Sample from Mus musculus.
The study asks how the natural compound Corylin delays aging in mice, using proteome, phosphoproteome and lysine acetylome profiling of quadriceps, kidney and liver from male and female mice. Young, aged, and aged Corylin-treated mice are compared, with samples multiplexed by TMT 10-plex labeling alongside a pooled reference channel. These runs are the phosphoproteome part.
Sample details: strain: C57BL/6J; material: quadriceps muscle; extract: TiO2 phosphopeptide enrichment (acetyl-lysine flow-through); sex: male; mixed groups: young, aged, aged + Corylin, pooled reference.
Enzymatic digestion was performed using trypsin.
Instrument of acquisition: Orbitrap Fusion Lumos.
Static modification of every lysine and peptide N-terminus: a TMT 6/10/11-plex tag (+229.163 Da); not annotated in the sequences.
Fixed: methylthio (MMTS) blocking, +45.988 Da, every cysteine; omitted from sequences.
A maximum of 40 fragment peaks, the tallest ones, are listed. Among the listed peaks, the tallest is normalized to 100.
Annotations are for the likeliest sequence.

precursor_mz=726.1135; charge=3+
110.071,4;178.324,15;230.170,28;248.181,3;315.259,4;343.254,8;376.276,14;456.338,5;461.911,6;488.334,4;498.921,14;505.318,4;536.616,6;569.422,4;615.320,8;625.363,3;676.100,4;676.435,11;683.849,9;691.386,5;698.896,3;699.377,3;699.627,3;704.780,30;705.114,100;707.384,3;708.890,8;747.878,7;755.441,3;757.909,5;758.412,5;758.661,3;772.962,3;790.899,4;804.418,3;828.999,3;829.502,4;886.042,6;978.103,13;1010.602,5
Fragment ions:
| m/z | ion |
|---|---|
| 376.28 | y1 |
| 505.32 | y2 |
| 488.33 | y4^2 |
| 343.25 | b1 |
| 456.34 | b2 |
| 569.42 | b3 |
| 315.26 | a1 |
| 704.78 | precursor-CH4SO^3 |
| 230.17 | whole tag |
Rank 1: ILLLNEM[+15.9949]EKLEK
ID confidence: 90%
Modified residues: oxidation on M7 | Formula: C90[13C]12H177N18[15N]3O27S | Precursor error: +1.4 ppm | Share of listed intensity explained: 27% | Bond coverage: 6 of 11 | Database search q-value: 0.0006 | Protein's organism: Mus musculus